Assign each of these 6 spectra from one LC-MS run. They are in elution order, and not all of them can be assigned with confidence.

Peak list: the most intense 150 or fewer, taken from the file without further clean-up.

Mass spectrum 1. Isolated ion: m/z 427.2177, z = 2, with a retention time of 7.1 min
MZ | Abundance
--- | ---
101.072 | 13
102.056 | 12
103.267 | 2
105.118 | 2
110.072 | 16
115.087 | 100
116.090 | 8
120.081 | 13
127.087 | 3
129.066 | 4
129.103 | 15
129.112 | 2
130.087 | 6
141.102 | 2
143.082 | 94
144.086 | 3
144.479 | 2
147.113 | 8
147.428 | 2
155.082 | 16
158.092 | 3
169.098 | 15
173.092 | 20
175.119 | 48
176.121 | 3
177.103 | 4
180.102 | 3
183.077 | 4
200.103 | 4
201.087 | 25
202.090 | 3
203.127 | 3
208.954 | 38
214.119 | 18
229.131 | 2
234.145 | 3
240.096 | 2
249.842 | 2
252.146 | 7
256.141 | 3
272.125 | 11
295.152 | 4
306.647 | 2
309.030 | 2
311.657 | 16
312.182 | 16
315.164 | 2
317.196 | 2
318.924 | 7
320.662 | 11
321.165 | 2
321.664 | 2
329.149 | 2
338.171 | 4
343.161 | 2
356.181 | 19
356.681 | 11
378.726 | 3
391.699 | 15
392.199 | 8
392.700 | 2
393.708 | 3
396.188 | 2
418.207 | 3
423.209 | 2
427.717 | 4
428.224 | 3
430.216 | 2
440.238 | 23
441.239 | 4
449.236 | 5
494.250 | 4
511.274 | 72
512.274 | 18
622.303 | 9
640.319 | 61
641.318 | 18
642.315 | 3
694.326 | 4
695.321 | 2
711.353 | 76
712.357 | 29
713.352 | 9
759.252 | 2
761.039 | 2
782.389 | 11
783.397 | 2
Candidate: AAAEAQHR
Posterior probability: 0.99
What each peak is: a_2 (115.087), b_2 (143.082), y_6 (711.353), y_4 (511.274), y_5 (640.319), y_1 (175.119), y_6 M+1 (712.357), internal-AE (201.087), y_3 (440.238), internal-AE-CO (173.092), y_6^2 (356.181), b_3 (214.119), y_5 M+1 (641.318), y_4 M+1 (512.274), y_5-H2O^2 (311.657), y_2 (312.182), imm H (110.072), y_7^2 (391.699), imm Q (101.072), imm E (102.056), internal-AAE (272.125), y_7 (782.389), y_6^2 M+1 (356.681), y_5^2 (320.662), y_5-H2O (622.303), y_7^2 M+1 (392.199), a_2 M+1 (116.090), internal-AE-H2O (183.077), y_6-NH3 (694.326), y_2-NH3 (295.152), y_4-NH3 (494.250), internal-AQ (200.103), y_3 M+1 (441.239), y_1 M+1 (176.121), internal-AE M+1 (202.090), y_4^2 (256.141), y_1-NH3 (158.092), y_5 M+2 (642.315), b_2 M+1 (144.086), y_7 M+1 (783.397), y_7^2 M+2 (392.700), b_5-H2O (396.188), b_4 (343.161), y_3-NH3 (423.209), a_4 (315.164), y_5^2 M+1 (321.165)

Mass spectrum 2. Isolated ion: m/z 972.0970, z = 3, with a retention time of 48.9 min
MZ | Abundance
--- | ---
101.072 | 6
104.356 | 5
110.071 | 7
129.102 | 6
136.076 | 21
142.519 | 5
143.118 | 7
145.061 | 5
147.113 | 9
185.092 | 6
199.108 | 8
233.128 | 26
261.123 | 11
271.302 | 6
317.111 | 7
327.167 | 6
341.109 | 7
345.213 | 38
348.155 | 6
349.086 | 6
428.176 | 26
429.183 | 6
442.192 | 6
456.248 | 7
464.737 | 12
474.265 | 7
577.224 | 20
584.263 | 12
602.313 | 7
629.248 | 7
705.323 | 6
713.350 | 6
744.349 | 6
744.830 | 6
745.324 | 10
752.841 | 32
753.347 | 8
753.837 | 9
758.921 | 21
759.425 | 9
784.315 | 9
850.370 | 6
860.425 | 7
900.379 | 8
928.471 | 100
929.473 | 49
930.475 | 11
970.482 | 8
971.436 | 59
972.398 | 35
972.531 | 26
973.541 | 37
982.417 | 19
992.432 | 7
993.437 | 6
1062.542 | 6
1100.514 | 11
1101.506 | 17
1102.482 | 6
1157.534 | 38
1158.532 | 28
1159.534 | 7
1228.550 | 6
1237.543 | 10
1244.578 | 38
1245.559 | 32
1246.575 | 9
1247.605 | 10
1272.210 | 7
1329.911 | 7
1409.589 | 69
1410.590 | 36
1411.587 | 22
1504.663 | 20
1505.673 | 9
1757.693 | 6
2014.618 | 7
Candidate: GDSSAAASHPTPSQDPYSGGDPTQQEPTK selected as M+1
Posterior probability: 0.90
What each peak is: y_8 (928.471), b_15 (1409.589), y_8 M+1 (929.473), y_12 (1244.578), y_3 (345.213), y_11 (1157.534), b_15 M+1 (1410.590), y_14^2 (752.841), y_11 M+1 (1158.532), internal-PY-CO (233.128), internal-PSQD (428.176), b_15 M+2 (1411.587), imm Y (136.076), y_14 (1504.663), internal-PYSGGD (577.224), b_11 (982.417), internal-PTQQE (584.263), y_8^2 (464.737), y_10 (1100.514), internal-PY (261.123), y_8 M+2 (930.475), b_16-NH3^2 (745.324), y_14 M+1 (1505.673), b_9 (784.315), y_1 (147.113), internal-PT (199.108), y_14^2 M+1 (753.347), y_5 (602.313), internal-SGGD (317.111), y_11 M+2 (1159.534), imm H (110.071), y_4-H2O (456.248), b_8-H2O (629.248), y_1-H2O (129.102), internal-PYS (348.155), b_16-H2O^2 (744.830), internal-PSQD M+1 (429.183), internal-PS (185.092), y_6-NH3 (713.350), internal-DPTQ (442.192), imm Q (101.072), y_14-NH3^2 (744.349), internal-PTQ (327.167), a_2 (145.061)

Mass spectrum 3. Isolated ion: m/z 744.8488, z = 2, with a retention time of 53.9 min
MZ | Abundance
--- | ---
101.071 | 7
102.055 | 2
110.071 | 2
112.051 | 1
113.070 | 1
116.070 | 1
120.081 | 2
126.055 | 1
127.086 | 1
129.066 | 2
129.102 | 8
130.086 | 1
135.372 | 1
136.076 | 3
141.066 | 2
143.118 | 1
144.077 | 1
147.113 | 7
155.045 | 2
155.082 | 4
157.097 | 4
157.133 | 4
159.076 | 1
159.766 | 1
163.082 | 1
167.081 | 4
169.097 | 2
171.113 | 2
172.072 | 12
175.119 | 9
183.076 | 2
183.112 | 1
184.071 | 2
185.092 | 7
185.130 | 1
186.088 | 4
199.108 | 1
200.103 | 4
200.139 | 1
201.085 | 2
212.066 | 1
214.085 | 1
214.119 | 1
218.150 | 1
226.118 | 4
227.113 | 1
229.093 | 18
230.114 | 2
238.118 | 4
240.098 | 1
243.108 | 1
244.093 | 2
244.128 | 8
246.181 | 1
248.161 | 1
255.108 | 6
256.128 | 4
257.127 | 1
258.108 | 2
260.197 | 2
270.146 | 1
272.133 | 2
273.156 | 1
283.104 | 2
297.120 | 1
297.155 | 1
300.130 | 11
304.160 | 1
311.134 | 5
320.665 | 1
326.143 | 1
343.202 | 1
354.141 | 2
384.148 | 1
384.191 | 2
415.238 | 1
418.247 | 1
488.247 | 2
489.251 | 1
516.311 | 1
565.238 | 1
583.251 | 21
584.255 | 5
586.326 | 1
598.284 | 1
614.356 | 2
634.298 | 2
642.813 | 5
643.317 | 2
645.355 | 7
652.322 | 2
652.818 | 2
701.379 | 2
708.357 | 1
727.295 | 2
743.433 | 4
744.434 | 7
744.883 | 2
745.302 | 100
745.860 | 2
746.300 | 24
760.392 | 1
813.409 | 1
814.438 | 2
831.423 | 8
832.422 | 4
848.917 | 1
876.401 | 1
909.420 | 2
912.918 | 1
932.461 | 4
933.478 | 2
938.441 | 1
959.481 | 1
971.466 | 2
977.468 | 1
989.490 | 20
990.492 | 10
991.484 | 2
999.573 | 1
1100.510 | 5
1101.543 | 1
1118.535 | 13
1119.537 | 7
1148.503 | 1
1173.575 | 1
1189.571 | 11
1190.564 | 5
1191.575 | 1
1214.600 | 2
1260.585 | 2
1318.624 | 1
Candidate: (+57.02)-GGGAAEGTADEVLER
Posterior probability: 0.70
What each peak is: y_9 (989.490), b_3 (229.093), y_10 (1118.535), b_2 (172.072), y_11 (1189.571), b_4 (300.130), y_9 M+1 (990.492), y_1 (175.119), y_7 (831.423), y_10 M+1 (1119.537), y_5 (645.355), y_10-H2O (1100.510), y_7 M+1 (832.422), y_8 (932.461), internal-GGA (186.088), internal-GAA (200.103), internal-GTA (230.114), a_4 (272.133), imm E (102.055), y_9-H2O (971.466), internal-AEG (258.108), y_2 (304.160), y_6 (760.392), a_2 (144.077), y_4 (516.311), y_7-H2O (813.409), internal-AEG-H2O (240.098)

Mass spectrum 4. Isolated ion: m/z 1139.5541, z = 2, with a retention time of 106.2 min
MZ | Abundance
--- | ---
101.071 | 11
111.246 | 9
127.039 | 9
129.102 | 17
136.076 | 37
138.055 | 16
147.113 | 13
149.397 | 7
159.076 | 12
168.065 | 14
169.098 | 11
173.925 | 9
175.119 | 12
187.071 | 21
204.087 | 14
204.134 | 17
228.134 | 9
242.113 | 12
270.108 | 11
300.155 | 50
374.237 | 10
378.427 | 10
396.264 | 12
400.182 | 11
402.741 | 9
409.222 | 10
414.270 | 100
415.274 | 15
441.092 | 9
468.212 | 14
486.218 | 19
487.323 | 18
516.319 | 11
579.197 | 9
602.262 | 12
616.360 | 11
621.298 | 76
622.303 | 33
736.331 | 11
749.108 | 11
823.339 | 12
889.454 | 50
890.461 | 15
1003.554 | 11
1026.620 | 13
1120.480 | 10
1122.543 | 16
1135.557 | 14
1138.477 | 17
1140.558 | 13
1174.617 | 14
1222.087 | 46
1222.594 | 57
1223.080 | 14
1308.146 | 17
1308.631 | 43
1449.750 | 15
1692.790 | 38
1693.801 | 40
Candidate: DAIADVNESTSATLGDTTTPLGK selected as M+1
Posterior probability: 0.50
Other candidates: DAIADVN(+0.98)ESTSATLGDTTTPLGK (confidence 0.40)
What each peak is (top candidate): y_4 (414.270), b_3 (300.155), y_9 (889.454), b_2 (187.071), b_5 (486.218), y_2 (204.134), y_1-H2O (129.102), y_15 (1449.750), y_4 M+1 (415.274), y_9 M+1 (890.461), y_12 (1174.617), b_5-H2O (468.212), y_1 (147.113), a_2 (159.076), y_6 (616.360), internal-ADVN (400.182)

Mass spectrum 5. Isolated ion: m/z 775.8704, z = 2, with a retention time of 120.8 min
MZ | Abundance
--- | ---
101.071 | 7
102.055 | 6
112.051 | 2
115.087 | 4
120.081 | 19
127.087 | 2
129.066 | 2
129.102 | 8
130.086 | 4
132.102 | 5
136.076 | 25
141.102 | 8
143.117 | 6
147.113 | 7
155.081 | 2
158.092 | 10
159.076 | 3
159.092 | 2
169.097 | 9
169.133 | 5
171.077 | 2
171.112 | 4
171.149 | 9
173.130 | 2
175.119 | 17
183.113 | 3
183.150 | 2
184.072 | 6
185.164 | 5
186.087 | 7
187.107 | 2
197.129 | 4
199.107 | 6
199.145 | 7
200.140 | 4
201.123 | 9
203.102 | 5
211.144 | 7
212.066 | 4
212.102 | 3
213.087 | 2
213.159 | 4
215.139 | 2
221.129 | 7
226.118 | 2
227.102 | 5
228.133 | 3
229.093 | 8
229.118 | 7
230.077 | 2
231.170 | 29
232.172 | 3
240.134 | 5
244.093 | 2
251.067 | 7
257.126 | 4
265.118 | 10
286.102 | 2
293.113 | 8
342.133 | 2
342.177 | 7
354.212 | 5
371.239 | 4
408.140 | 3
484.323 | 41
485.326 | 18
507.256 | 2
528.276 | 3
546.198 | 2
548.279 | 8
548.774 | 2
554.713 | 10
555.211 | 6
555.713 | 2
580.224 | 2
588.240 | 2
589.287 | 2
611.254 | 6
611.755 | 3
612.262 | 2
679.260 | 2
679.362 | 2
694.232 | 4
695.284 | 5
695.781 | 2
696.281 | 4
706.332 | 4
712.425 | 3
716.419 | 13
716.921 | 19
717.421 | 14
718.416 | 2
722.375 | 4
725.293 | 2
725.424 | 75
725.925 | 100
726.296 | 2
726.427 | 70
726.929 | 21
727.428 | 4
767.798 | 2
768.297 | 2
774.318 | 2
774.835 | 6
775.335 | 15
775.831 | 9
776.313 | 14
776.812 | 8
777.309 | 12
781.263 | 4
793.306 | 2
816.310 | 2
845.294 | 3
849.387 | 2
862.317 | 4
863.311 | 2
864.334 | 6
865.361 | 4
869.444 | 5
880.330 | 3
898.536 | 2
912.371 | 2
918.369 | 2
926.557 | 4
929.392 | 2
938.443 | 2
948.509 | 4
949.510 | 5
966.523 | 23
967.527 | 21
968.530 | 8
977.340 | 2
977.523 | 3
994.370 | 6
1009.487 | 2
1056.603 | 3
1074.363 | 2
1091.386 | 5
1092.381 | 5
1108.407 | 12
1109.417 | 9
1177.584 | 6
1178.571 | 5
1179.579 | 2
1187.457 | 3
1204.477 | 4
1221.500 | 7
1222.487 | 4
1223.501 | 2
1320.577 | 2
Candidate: YEDNGDSVNNLVVL
Posterior probability: 0.99
What each peak is: y_2 (231.170), imm Y (136.076), b_10 (1108.407), a_2 (265.118), b_10 M+1 (1109.417), b_2 (293.113), b_11 (1221.500), b_9 (994.370), imm E (102.055), b_10-NH3 M+1 (1092.381), y_1 (132.102), b_10-NH3 (1091.386), b_6 (694.232), y_2-H2O (213.159), b_8-H2O (862.317), b_7 (781.263), b_11-NH3 (1204.477), b_8 (880.330), y_2 M+1 (232.172), b_3 (408.140), b_9-NH3 (977.340), b_12 (1320.577)

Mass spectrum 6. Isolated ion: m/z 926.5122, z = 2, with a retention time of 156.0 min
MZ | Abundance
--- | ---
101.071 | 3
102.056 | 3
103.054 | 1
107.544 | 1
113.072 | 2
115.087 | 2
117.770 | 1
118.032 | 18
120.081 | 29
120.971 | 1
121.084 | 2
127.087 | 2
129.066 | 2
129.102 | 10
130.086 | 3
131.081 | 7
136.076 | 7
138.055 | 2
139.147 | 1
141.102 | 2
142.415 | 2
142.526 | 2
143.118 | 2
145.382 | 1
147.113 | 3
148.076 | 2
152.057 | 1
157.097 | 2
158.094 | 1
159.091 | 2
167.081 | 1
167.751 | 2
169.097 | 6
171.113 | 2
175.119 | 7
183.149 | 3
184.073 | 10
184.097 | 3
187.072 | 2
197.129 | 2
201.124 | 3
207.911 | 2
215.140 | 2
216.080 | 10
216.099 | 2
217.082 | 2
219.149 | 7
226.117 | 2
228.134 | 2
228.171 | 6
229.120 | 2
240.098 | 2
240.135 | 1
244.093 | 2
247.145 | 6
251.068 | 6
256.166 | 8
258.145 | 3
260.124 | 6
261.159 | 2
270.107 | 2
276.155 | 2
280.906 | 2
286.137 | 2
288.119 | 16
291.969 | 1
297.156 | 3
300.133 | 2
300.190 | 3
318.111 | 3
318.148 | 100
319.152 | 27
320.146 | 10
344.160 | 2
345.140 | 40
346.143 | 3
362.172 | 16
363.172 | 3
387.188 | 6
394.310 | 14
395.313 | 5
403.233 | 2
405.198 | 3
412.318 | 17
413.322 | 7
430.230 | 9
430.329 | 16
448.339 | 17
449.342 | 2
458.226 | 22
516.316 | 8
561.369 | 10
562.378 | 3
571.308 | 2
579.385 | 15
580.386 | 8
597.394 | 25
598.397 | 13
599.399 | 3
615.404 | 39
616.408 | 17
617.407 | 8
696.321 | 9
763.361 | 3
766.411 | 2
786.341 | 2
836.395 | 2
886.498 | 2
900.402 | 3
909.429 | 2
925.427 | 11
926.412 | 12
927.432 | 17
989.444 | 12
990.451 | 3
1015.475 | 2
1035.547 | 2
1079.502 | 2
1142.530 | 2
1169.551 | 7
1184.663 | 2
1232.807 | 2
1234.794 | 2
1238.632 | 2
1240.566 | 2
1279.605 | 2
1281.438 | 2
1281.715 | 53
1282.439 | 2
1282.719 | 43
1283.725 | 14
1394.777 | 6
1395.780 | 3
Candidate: (+57.02)-TEGLLPAQVIQEIVER
Posterior probability: 0.70
What each peak is: y_11 (1281.715), y_11 M+1 (1282.719), b_3 (345.140), b_4 (458.226), b_2 (288.119), y_11 M+2 (1283.725), a_4 (430.230), y_4 (516.316), y_1 (175.119), a_1 (131.081), a_2 (260.124), imm Q (101.071), imm E (102.056), internal-PAQ (297.156), b_3 M+1 (346.143), y_7 (886.498), b_5 (571.308), y_10 (1184.663), y_3 (403.233), b_2-H2O (270.107), y_1-NH3 (158.094)

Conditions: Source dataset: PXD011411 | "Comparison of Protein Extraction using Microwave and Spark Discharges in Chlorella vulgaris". In terms of species, the sample is from Chlorella vulgaris. Experimental condition: material: whole cells; treatment: spark discharge; extract: pellet; time: directly processed. Protein digestion was performed with trypsin. Measured on Q Exactive (HCD).